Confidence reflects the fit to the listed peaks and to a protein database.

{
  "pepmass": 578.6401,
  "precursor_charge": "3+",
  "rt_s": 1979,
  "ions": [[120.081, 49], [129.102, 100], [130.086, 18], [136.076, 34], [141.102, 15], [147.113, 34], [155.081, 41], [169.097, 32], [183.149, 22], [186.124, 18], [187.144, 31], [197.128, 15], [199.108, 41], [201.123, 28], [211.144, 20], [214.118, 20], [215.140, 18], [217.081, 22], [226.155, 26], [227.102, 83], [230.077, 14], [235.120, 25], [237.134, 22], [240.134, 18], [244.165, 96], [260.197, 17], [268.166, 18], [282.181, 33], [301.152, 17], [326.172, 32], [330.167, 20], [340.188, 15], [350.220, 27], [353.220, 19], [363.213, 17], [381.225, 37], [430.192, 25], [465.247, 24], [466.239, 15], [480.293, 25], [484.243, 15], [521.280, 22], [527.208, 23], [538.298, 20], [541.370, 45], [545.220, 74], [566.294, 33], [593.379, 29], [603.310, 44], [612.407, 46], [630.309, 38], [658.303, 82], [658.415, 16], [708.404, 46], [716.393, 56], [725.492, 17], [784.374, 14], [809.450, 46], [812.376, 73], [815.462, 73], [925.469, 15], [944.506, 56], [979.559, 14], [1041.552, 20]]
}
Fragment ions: {"147.113": "y1 +K", "244.165": "y2 +P", "381.225": "y3 +H", "480.293": "y4 +V", "593.379": "y5 +I", "708.404": "y6 +D", "809.450": "y7 +T", "979.559": "y9 +GL", "186.124": "b2 +KG", "301.152": "b3 +D", "430.192": "b4 +E", "545.220": "b5 +D", "658.303": "b6 +I", "812.376": "b8 +PG", "925.469": "b9 +L", "129.102": "y1-18", "130.086": "y1-17", "226.155": "y2-18", "363.213": "y3-18", "169.097": "b2-17", "527.208": "b5-18", "630.309": "a6", "268.166": "int(IPG)", "326.172": "int(DIP)", "330.167": "int(LTD)", "350.220": "int(IVH)", "465.247": "int(DIVH)", "484.243": "int(PGLTD)"}
Assignment: KGDEDIPGLTDIVHPK
Probability: 0.99
Next best: none
Molecular formula: C76H124N20O26
Calculated monoisotopic mass: 1732.8996 Da
Precursor mass error: -0.6 ppm
Share of listed intensity explained: 49%
Backbone bonds with an ion: 14 of 15
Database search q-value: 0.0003
Neutral mass: 1732.898 Da
Order taken from the database: K1-G2

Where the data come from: Experimental condition: organism: Alternaria alternata; material: resting conidia. Digestion was done with trypsin. Run on Q Exactive.